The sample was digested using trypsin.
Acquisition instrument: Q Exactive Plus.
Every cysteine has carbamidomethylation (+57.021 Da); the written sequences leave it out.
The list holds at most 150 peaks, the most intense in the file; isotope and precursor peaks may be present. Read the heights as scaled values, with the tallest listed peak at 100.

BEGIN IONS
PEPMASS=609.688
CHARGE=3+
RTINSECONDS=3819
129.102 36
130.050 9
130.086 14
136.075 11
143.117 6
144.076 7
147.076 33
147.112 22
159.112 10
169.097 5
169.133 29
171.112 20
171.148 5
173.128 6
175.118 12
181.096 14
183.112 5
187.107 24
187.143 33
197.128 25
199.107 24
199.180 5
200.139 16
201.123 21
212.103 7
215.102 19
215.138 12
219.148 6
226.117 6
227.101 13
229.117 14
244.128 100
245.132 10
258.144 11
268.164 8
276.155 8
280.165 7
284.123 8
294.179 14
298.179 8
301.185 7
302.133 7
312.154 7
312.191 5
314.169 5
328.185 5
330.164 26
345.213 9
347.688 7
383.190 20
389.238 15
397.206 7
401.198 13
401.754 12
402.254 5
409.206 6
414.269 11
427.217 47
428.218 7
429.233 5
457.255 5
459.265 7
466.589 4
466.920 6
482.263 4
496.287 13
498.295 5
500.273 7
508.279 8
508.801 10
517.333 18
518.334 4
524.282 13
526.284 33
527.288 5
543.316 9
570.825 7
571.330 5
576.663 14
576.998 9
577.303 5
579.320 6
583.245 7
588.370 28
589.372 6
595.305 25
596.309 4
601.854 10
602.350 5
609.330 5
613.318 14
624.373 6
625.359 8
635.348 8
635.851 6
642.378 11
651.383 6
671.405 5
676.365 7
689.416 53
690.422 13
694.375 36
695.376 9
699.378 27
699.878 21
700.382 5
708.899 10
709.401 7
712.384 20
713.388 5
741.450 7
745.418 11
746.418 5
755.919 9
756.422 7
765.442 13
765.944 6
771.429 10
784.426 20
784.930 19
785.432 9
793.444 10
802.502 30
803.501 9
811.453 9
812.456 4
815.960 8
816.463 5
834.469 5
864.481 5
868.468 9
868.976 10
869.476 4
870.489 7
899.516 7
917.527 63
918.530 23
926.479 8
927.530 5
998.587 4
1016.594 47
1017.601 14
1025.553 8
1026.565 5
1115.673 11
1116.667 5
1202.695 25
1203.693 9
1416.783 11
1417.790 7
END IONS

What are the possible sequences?
1) VPTIDVSVVDLTAKLEK [0.99]

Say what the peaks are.
  129.10 y1-H2O
  130.09 y1-NH3
  147.11 y1
  159.11 int VS-CO
  169.10 int VS-H2O
  169.13 a2
  171.11 int PT-CO
  181.10 int PT-H2O
  187.11 int VS
  187.14 int TI-CO
  197.13 b2
  199.11 int PT
  200.14 int AK
  201.12 int ID-CO
  215.10 int DV
  215.14 int TI
  229.12 int ID
  258.14 y2-H2O
  276.16 y2
  280.17 b3-H2O
  284.12 int DVS-H2O
  294.18 int PTI-H2O
  298.18 b3
  301.19 int TAK
  302.13 int DVS
  312.15 int TID-H2O
  312.19 int PTI
  314.17 int VVD
  328.19 int IDV
  330.16 int TID
  345.21 y6++
  389.24 y3
  401.75 y7++
  402.25 y7++ 13C
  414.27 int LTAK
  427.22 int PTID
  428.22 int PTID 13C
  429.23 int TIDV
  459.27 y8++
  498.30 a5
  508.28 b5-H2O
  508.80 y9++
  517.33 y4
  518.33 y4 13C
  526.28 b5
  527.29 b5 13C
  576.66 y16+++
  577.00 y16+++ 13C
  588.37 y5
  589.37 y5 13C
  601.85 y11++
  613.32 int PTIDVS
  625.36 b6
  642.38 y12-H2O++
  651.38 y12++
  671.41 y6-H2O
  689.42 y6
  690.42 y6 13C
  694.38 b7-H2O
  695.38 b7-H2O 13C
  708.90 y13++
  709.40 y13++ 13C
  712.38 b7
  713.39 b7 13C
  765.44 y14++
  765.94 y14++ 13C
  793.44 b8-H2O
  802.50 y7
  803.50 y7 13C
  811.45 b8
  812.46 b8 13C
  815.96 y15++
  816.46 y15++ 13C
  899.52 y8-H2O
  917.53 y8
  918.53 y8 13C
  998.59 y9-H2O
  1016.59 y9
  1017.60 y9 13C
  1025.55 b10
  1026.57 b10 13C
  1115.67 y10
  1116.67 y10 13C
  1202.70 y11
  1203.69 y11 13C
  1416.78 y13
  1417.79 y13 13C